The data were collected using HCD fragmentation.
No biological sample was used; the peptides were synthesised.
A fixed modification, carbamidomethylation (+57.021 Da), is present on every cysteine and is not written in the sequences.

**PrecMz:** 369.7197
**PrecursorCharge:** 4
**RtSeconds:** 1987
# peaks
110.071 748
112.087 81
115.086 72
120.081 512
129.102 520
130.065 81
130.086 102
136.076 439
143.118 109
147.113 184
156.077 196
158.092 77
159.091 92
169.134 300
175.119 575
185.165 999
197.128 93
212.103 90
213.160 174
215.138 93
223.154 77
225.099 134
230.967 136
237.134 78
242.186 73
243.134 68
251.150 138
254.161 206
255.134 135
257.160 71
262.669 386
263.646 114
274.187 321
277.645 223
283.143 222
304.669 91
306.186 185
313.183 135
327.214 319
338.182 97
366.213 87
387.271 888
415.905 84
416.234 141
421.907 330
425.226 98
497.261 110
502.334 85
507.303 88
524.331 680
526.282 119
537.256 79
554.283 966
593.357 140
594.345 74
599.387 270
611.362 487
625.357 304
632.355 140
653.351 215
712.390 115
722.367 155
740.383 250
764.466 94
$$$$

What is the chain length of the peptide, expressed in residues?
A total of 12 residues.

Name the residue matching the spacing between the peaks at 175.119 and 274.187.
The residue mass of valine (V) is 99.068, which matches the gap of 99.068.

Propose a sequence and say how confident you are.
VIPRWNVSHLVR
How sure: 0.99

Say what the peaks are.
110.071 immonium H, 112.087 immonium R-NH3, 158.092 y1-NH3, 159.091 immonium W, 175.119 y1, 185.165 a2, 213.160 b2, 223.154 HL-CO internal, 225.099 SH internal, 251.150 HL internal, 254.161 PR internal, 257.160 y2-NH3, 262.669 y4²⁺, 274.187 y2, 306.186 y5²⁺, 338.182 SHL internal, 387.271 y3, 421.907 y10³⁺, 507.303 y4-NH3, 524.331 y4, 554.283 PRWN internal, 593.357 y5-H2O, 611.362 y5, 632.355 y10²⁺, 653.351 PRWNV internal, 740.383 PRWNVS internal

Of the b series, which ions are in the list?
b2.

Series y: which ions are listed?
y1, y2, y3, y4, y5 and y10.

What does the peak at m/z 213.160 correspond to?
m/z 213.160 is assigned as b2, that is, the first 2 residues (VI), charge 1+.

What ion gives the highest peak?
The ion at m/z 185.165 is a2, corresponding to the first 2 residues (VI), charge 1+, minus CO.